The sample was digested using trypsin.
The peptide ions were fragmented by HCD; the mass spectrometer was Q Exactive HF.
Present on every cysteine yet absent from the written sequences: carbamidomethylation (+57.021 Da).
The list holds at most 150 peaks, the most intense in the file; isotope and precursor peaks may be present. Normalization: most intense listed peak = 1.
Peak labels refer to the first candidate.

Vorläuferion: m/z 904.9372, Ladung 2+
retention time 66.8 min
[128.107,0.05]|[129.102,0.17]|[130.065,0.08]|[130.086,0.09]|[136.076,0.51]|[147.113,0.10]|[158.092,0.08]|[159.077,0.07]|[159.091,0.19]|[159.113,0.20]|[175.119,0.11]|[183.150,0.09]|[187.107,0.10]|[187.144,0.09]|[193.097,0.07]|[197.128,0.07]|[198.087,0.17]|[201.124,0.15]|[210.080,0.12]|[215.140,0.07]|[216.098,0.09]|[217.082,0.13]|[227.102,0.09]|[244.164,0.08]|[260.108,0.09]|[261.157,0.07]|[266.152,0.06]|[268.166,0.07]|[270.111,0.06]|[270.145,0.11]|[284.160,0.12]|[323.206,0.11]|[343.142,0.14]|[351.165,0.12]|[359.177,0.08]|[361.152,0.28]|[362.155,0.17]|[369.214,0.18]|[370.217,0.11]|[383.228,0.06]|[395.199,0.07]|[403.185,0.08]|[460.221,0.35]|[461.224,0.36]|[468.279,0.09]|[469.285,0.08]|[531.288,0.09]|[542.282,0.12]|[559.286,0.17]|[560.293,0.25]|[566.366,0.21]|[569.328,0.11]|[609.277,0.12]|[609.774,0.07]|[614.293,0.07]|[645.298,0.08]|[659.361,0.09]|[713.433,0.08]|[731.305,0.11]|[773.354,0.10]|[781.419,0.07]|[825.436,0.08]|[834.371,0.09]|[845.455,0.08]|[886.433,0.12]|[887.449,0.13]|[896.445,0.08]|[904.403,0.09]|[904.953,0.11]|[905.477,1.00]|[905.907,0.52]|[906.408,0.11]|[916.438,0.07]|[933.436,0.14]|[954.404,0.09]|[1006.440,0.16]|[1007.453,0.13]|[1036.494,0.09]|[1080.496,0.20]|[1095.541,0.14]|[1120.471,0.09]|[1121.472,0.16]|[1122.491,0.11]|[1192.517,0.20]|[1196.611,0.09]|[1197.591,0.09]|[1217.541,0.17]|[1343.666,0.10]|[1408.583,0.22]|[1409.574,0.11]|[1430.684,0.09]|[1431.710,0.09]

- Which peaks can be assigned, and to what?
  147.113 is y1, 569.328 is y4, 845.455 is y6, 1095.541 is y8, 1196.611 is y9, 1343.666 is y10, 1430.684 is y11, 159.077 is b2, 216.098 is b3, 129.102 is y1-H2O, 130.086 is y1-NH3, 198.087 is b3-H2O, 361.152 is b4-H2O, 773.354 is b13-H2O++, 136.076 is imm(Y), 159.091 is imm(W)

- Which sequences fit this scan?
  ASGYSFTSYYIHWVK
Confidence: secure
Other contenders: none